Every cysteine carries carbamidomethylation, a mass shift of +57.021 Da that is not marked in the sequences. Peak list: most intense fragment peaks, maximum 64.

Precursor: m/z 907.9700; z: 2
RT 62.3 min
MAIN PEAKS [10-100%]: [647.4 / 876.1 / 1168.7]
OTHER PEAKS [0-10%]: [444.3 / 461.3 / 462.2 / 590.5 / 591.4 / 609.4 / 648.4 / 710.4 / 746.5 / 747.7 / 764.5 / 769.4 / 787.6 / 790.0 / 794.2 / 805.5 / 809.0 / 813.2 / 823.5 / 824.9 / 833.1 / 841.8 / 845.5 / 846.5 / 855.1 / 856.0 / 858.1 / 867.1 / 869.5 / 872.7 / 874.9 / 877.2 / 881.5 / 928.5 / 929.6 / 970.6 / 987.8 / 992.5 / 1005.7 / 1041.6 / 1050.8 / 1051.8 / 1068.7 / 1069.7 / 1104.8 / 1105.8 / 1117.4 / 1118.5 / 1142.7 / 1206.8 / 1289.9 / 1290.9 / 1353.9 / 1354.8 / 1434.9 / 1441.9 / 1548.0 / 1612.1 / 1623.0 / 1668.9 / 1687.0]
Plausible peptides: {"KGFEFTLM(ox)VVGESGLGK": "99%"}
Theoretical neutral mass: 1813.9284 Da | Intensity explained: 33% | Cleavages seen: 9 of 16 | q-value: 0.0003 | Neutral mass: 1813.925 Da | Order taken from the database: G2-E4, G11-E12, S13-K17
Peaks accounted for:
- 647.4: y7+
- 1168.7: b10+
- 746.5: y8+
- 845.5: y9+
- 1041.6: a9+
- 461.3: y5+
- 992.5: y10+
- 1353.9: y13+
- 823.5: b7+
- 1206.8: y12+
- 1354.8: b12+
- 1687.0: y16+
- 1069.7: b9+
- 970.6: b8+
- 710.4: b6+
- 609.4: b5+
- 846.5: y9+ isotope
- 648.4: y7+ isotope

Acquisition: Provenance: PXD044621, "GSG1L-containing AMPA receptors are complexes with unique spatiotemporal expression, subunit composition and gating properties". The biological source of the sample is Rattus norvegicus. Sample conditions: material: brain membranes; extract: affinity purified protein complexes, in-gel tryptic digest. Protease for the digest: trypsin. The data come from LTQ Orbitrap Elite. Fragments were measured at unit resolution, so match them within 0.5 m/z.